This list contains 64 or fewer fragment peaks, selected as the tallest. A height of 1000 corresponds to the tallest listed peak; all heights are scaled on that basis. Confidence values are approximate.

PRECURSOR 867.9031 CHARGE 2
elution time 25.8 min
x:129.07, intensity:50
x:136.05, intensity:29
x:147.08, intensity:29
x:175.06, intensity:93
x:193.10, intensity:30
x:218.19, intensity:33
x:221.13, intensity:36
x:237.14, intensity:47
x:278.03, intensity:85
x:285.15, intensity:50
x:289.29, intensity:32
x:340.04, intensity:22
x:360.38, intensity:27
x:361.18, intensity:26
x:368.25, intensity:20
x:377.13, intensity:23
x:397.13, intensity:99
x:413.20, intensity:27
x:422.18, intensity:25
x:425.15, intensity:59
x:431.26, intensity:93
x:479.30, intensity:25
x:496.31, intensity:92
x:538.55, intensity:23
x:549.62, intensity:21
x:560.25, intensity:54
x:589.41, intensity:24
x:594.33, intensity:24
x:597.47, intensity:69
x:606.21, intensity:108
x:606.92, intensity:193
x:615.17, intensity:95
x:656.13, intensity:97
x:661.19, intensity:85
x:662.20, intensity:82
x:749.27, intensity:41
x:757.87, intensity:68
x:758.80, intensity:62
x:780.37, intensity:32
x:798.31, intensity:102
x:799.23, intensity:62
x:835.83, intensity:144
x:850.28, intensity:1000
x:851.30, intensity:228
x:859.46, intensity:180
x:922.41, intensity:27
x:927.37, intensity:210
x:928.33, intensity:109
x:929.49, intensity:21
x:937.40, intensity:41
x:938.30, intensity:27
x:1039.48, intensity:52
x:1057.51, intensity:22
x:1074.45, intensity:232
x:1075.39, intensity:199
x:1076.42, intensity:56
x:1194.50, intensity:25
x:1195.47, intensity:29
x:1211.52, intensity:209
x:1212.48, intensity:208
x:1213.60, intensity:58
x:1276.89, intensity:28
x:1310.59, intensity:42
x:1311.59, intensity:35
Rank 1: GYGFVHFETHEAANR (prob. 99%)
Mods: none
Molecular formula: C78H107N23O23
Mass error: +0.4 ppm
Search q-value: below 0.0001
Fragment matches: Y immonium = 136.05 | y1 = 175.06 | a2 = 193.10 | b2 = 221.13 | b3 = 278.03 | a4 = 397.13 | y4-H2O = 413.20 | b4 = 425.15 | y4 = 431.26 | a5 = 496.31 | y5 = 560.25 | y10++ = 606.21 | y11++ = 656.13 | b6 = 661.19 | y13++ = 757.87 | y7 = 798.31 | y7 iso1 = 799.23 | y8 = 927.37 | y8 iso1 = 928.33 | b8 = 937.40 | b8 iso1 = 938.30 | y9-NH3 = 1057.51 | y9 = 1074.45 | y9 iso1 = 1075.39 | y10-NH3 = 1194.50 | y10 = 1211.52 | y11 = 1310.59 | y11 iso1 = 1311.59

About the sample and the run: Sample organism: Xenopus laevis. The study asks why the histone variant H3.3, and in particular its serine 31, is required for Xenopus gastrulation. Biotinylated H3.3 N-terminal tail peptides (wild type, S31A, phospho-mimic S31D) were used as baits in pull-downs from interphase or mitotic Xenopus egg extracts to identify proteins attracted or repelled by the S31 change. Experimental condition: material: egg extract; extract: biotinylated H3.3 N-terminal tail peptide pull-down, streptavidin beads. Digestion was done with trypsin. Measured on Orbitrap Fusion (HCD). Low-resolution MS/MS; allow 0.5 m/z on fragment masses.